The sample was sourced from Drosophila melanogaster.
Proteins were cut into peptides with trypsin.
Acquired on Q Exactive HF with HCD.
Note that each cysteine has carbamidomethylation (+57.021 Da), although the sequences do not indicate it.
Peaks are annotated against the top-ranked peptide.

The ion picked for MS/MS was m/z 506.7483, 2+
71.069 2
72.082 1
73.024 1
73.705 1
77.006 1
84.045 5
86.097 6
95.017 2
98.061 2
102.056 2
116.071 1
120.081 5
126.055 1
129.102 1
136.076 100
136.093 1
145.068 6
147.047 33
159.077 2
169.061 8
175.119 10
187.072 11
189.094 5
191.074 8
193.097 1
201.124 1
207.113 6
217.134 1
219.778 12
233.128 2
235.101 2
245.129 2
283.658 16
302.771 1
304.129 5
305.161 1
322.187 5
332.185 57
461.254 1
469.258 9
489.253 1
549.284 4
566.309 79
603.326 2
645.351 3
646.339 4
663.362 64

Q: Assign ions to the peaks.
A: 175.119 [y1] | 322.187 [y2] | 469.258 [y3] | 566.309 [y4] | 283.658 [y4^2] | 663.362 [y5] | 332.185 [y5^2] | 187.072 [b2] | 305.161 [y2-NH3] | 549.284 [y4-NH3] | 646.339 [y5-NH3] | 169.061 [b2-H2O] | 102.056 [a1] | 159.077 [a2] | 217.134 [int. PF-CO] | 245.129 [int. PF] | 489.253 [int. PPFF] | 84.045 [immonium E-H2O] | 120.081 [immonium F] | 136.076 [immonium Y]

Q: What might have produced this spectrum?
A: EGYPPFFR
Reliability: 99%

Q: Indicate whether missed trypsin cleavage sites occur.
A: There are none.

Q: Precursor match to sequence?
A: Compared with the calculated m/z (506.7480), the error amounts to +0.6 ppm.

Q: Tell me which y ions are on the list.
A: y1, y2, y3, y4 and y5.